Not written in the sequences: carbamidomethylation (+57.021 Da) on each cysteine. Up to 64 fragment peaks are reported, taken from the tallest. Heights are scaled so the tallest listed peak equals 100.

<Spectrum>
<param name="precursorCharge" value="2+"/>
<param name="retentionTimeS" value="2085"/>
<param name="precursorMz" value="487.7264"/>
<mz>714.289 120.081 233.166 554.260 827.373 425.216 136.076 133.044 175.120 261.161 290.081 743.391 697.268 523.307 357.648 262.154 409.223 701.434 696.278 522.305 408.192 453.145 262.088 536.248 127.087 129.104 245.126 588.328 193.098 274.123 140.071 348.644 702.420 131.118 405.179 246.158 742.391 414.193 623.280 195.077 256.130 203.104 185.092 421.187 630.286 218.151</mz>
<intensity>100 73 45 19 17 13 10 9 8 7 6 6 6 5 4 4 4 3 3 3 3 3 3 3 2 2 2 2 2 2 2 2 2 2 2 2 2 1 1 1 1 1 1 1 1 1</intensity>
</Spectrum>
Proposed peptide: FLCEYSR 99%
Modifications: only the fixed ones; Chemical formula: C43H63N11O13S; Calculated mass: 973.4328 Da; Backbone bonds with an ion: 6 of 6; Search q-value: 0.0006; Protein's organism: Pogona vitticeps
Peaks accounted for:
y5: 714.29
imm. F: 120.08
a2: 233.17
y4: 554.26
y6: 827.37
y3: 425.22
imm. Y: 136.08
imm. C(cam): 133.04
y1: 175.12
b2: 261.16
int. CE: 290.08
y5-NH3: 697.27
y5^2: 357.65
y2: 262.15
y5-H2O: 696.28
y3-NH3: 408.19
int. CEY: 453.15
int. CE-CO: 262.09
y4-H2O: 536.25
y2-NH3: 245.13
int. LC: 274.12
y5-H2O^2: 348.64
y6-H2O^2: 405.18
y6^2: 414.19
b3: 421.19

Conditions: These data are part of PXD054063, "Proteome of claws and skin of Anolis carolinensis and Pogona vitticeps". Species in the dataset: Anolis carolinensis and Pogona vitticeps. Conditions of this sample: material: back skin. enzyme=trypsin. Instrument used: Orbitrap Exploris 480. Fragmentation used: HCD.